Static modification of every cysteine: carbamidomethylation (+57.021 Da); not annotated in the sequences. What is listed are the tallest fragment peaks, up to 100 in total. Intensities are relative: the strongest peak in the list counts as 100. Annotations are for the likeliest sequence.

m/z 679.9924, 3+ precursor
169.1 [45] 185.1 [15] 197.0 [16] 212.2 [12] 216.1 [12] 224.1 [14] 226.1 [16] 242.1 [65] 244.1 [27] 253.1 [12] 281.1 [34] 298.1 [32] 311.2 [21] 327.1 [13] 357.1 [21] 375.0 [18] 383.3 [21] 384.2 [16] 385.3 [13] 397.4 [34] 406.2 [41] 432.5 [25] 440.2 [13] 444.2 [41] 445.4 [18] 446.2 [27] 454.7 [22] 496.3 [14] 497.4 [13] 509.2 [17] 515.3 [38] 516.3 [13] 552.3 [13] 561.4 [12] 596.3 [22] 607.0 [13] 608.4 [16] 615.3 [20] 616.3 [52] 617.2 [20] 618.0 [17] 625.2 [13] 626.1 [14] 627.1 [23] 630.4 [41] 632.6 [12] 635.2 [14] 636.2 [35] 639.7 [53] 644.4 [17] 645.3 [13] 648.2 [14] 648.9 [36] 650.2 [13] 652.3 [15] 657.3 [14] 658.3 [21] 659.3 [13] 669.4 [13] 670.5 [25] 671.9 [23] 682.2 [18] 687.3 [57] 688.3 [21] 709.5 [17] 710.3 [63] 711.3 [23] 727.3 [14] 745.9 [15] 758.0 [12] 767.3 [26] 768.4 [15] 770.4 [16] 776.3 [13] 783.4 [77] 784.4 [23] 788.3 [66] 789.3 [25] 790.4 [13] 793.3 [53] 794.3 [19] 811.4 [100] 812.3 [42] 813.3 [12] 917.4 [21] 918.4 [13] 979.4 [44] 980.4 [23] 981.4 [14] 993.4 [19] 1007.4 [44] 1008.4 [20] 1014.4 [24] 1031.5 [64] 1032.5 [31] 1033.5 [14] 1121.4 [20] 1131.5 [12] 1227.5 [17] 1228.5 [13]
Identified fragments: y2+ 242.1, y3+ 357.1, y4+ 444.2, y5+ 515.3, y6+ 616.3, y7+ 687.3, y8+ 788.3, y9+ 917.4, y10+ 1031.5, y12+ 1227.5, b2+ 298.1, b4+ 509.2, b5+ 596.3, b6+ 710.3, b7+ 811.4, b7++ 406.2, b8++ 454.7, b9+ 1007.4, b10++ 561.4, y2-H2O+ 224.1, y8-H2O+ 770.4, b2-NH3+ 281.1, b10-H2O++ 552.3, y6+ 13C 617.2, y7+ 13C 688.3, b6+ 13C 711.3, y8+ 13C 789.3, b7+ 13C 812.3, y9+ 13C 918.4, b9+ 13C 1008.4, y10+ 13C 1032.5, y12+ 13C 1228.5
Matches: {"MR[+10.0083]PNSNTPVNETATASDSK[+8.0142]": "99%"}
Share of listed intensity explained: 44%
Backbone bonds with an ion: 15 of 18
From protein: Zinc finger protein 609 (ZNF609, O15014)
Location: 375-393
Taxon: Homo sapiens
Measured neutral mass: 2036.955 Da
Stretches of unproven order: M1-R2, P3-N4, S18-K19

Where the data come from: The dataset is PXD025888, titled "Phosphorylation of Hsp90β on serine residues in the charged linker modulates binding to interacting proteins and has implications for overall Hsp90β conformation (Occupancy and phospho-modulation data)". The sample material stems from Homo sapiens. Source instrument: Orbitrap Fusion. Fragment masses are of low resolution, good to about 0.5 m/z.